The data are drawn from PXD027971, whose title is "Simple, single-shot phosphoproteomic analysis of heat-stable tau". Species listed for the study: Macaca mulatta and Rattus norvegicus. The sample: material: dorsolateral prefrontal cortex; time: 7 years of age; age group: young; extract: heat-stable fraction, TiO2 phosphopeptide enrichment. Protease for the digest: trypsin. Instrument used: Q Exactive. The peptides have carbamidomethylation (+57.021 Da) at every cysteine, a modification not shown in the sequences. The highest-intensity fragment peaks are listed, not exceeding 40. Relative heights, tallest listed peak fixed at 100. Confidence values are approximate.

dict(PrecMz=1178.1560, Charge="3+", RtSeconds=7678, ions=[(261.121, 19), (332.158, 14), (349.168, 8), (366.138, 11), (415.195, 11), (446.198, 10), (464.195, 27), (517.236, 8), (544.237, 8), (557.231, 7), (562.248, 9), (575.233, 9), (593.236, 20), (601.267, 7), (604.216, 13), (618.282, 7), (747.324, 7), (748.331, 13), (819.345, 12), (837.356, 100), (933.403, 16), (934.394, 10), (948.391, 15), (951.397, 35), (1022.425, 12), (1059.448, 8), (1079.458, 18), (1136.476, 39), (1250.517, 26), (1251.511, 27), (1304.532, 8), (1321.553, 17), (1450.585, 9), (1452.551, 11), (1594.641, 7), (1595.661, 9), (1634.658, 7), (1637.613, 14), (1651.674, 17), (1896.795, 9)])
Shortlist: {"GQPYATEWSDDESGNPFGGSEANGGANPFEDDSK": "90%"}
Elemental formula: C149H206N40O61
Mass error: +6.1 ppm
Cleavages seen: 19 of 33
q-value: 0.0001
Source protein: Protein kinase C and casein kinase substrate in neurons protein 1 (PACSIN1, G7MRS0)
Location: 353-386
Order not shown by the fragments: G1-Y4, S9-N15, P16-F17, G19-S20, P28-F29, D32-K34
Ion assignments: 837.356 y7; 1136.476 y11; 951.397 y8; 464.195 y4; 1251.511 y12 isotope; 1250.517 y12; 593.236 y5; 261.121 int PY; 1079.458 y10; 1321.553 y13; 1651.674 y17; 933.403 b8; 948.391 y19^2+; 332.158 int PYA; 1637.613 b15; 604.216 int PFEDD; 1022.425 y9; 819.345 y7-18; 446.198 b4; 562.248 int PYATE; 575.233 y5-18; 1450.585 y14; 349.168 y3; 517.236 b5; 1304.532 y13-17; 1594.641 y16; 1634.658 y17-17; 618.282 b6; 747.324 b7